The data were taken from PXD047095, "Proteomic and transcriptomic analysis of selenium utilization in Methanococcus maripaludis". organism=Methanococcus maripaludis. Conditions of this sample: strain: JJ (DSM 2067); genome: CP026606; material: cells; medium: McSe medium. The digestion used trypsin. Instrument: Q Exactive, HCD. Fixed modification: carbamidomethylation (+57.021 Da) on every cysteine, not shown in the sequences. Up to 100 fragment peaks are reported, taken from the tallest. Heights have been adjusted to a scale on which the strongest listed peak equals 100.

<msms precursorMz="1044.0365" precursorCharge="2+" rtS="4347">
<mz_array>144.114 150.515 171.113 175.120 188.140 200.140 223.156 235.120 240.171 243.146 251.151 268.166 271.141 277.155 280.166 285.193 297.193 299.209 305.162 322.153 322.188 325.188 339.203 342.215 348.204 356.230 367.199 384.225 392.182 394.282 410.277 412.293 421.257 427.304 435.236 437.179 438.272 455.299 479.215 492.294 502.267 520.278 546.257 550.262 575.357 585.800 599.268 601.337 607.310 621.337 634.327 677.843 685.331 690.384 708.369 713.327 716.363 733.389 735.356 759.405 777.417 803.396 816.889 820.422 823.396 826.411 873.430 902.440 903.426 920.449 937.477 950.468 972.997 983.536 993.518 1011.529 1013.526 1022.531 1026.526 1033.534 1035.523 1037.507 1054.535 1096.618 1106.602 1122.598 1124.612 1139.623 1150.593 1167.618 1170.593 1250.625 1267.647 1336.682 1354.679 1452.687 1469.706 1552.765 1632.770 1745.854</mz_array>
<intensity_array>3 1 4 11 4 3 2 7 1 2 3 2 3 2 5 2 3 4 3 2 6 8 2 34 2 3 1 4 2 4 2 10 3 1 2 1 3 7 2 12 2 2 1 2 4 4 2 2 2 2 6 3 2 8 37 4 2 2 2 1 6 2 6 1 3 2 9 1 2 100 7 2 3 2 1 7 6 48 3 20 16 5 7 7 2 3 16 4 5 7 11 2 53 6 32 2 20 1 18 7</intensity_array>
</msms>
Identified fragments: 920.449 y(8), 1267.647 y(11), 708.369 y(6), 342.215 b(3), 1354.679 y(12), 1033.534 y(9), 1469.706 y(13), 1632.770 y(14), 1035.523 precursor-NH3²⁺, 492.294 y(4), 175.120 y(1), 1170.593 y(10), 873.430 y(15)²⁺, 325.188 b(3)-NH3, 1054.535 b(9), 235.120 internal PH, 455.299 b(4), 1745.854 y(15), 1167.618 b(10), 322.188 y(2), 816.889 y(14)²⁺, 634.327 y(11)²⁺, 1150.593 b(10)-NH3, 1037.507 b(9)-NH3, 171.113 b(2), 585.800 y(10)²⁺, 1139.623 a(10), 438.272 b(4)-NH3, 677.843 y(12)²⁺, 823.396 y(7), 251.151 internal HL, 421.257 y(3), 356.230 internal AK(carb)L, 305.162 y(2)-NH3, 243.146 internal AK(carb), 348.204 internal PHL, 435.236 internal SPHL, 322.153 internal SPH, 903.426 y(8)-NH3, 621.337 y(5), 601.337 b(5)-NH3, 950.468 y(16)-NH3²⁺, 735.356 y(13)²⁺, 392.182 internal LYD, 277.155 internal LY, 285.193 internal K(carb)L, 479.215 internal LYDS, 803.396 b(7)-NH3, 1452.687 y(13)-NH3, 599.268 internal PDSEAV, 223.156 internal HL-CO, 1250.625 y(11)-NH3, 733.389 b(6), 716.363 b(6)-NH3, 437.179 internal DSPH, 427.304 a(4), 820.422 b(7), 902.440 y(8)-H2O
Top candidate: VAK(carb)LYDSPHLPDSEAVFR
How sure: 75%
Not ruled out: (carb)-VAKLYDSPHLPDSEAVFR, 15%
Positional isomers that this scan does not fully resolve.
Source protein: DNA repair and recombination protein RadA (radA, P0CW58)
Location: 297-314
Species: Methanococcus maripaludis
Measured neutral mass: 2086.058 Da